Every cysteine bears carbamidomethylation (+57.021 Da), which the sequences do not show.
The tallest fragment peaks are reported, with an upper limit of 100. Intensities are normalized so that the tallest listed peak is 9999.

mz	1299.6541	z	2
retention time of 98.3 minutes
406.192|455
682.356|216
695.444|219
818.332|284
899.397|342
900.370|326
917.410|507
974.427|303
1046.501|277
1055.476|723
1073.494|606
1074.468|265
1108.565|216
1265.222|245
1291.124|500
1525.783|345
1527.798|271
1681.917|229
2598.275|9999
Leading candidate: YGYDFATVGVPGLTFNTIYLSGDK
Assignment confidence: toss-up
Neutral mass: 2597.294 Da
Fragment matches: y4 at 406.192; b7 at 818.332; b8-H2O at 899.397; b8 at 917.410; b9 at 974.427; b10-H2O at 1055.476; b10 at 1073.494; precursor-NH3²⁺ at 1291.124; y14 at 1525.783; precursor at 2598.275

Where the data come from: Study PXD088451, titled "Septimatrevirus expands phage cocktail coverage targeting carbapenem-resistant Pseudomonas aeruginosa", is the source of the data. Cleavage enzyme: trypsin. The instrument in this experiment was timsTOF HT.